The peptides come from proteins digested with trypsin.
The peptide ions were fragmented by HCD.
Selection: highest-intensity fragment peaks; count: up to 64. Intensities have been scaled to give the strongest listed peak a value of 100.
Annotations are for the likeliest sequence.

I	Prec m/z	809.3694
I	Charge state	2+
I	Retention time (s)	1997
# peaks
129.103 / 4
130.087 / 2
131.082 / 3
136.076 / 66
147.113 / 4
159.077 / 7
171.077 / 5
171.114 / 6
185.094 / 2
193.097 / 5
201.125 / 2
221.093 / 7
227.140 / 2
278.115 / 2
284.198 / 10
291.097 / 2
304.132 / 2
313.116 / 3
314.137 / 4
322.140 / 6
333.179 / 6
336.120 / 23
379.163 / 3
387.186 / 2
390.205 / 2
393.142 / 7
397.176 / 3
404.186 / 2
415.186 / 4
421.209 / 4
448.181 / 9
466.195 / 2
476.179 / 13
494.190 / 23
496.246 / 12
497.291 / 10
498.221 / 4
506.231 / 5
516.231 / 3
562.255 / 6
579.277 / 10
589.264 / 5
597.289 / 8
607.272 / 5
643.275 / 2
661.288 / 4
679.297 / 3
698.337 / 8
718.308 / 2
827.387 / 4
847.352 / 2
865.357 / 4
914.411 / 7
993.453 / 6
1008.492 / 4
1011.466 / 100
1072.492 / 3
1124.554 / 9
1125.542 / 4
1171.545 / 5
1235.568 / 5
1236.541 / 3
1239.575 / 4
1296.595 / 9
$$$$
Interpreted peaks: -
Likeliest peptide: no reliable match